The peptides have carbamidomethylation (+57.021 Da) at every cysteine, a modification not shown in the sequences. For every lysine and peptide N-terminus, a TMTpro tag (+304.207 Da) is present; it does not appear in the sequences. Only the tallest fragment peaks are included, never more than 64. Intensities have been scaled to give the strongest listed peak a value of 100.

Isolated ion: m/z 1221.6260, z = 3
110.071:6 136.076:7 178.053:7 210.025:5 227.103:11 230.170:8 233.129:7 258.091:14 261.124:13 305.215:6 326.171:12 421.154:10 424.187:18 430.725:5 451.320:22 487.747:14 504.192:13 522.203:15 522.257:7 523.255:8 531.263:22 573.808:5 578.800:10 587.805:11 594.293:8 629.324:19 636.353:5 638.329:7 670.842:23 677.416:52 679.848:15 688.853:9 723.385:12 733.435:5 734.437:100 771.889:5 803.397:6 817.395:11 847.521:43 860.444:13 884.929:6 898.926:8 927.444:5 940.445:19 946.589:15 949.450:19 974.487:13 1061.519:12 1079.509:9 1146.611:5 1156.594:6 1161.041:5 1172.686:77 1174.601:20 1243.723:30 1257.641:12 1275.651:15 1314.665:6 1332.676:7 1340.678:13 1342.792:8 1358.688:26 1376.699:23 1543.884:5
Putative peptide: ETTSHNSLTTPCYTPYYVAPEVLGPEK
ID confidence: secure
Alternatives: none
Modifications: only the fixed ones
Theoretical neutral mass: 3661.8471 Da
Mass error: +2.5 ppm
Intensity explained: 88%
Source protein: MAP kinase-activated protein kinase 2 (Mapkapk2, P49138)
Protein's organism: Mus musculus
Order not shown by the fragments: E1-T3, P11-C12, P15-Y16, P20-E21, P25-E26
Ion assignments:
110.071	immonium H
136.076	immonium Y
227.103	PE internal
233.129	PY-CO internal
258.091	PC internal
261.124	PY internal
305.215	intact tag
326.171	PEV internal
421.154	PCY internal
424.187	PYY internal
430.725	b5++
451.320	y1
487.747	b6++
522.203	TPCY internal
522.257	b7-H2O++
523.255	PYYV internal
531.263	b7++
578.800	b8-H2O++
587.805	b8++
594.293	PYYVA internal
629.324	b9-H2O++
636.353	b3
638.329	b9++
677.416	y3
679.848	b10-H2O++
688.853	b10++
723.385	b4
734.437	y4
817.395	b12++
847.521	y5
860.444	b5
898.926	b13++
940.445	b14-H2O++
946.589	y6
949.450	b14++
974.487	b6
1061.519	b7
1079.509	b16++
1146.611	a8
1156.594	b8-H2O
1161.041	b17++
1172.686	y8
1174.601	b8
1243.723	y9
1257.641	b9-H2O
1275.651	b9
1342.792	y10
1358.688	b10-H2O
1376.699	b10

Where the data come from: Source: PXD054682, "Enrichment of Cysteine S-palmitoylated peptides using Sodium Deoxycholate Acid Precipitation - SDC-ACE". Species listed for the study: Acyrthosiphon pisum and Mus musculus. The sample: material: tissue membrane protein fraction (pooled TMT mix of six tissues); tmt channels: kidney, heart, brain, liver, brown adipose tissue, white adipose tissue (2 replicates each), tissue mixture; extract: SDC-ACE enriched de-palmitoylated peptides; method: TMTpro labelling, high pH RP fractionation, Orbitrap Exploris 480, HCD; fraction: high pH fraction 05. Proteins were proteolysed with trypsin. These are HCD spectra.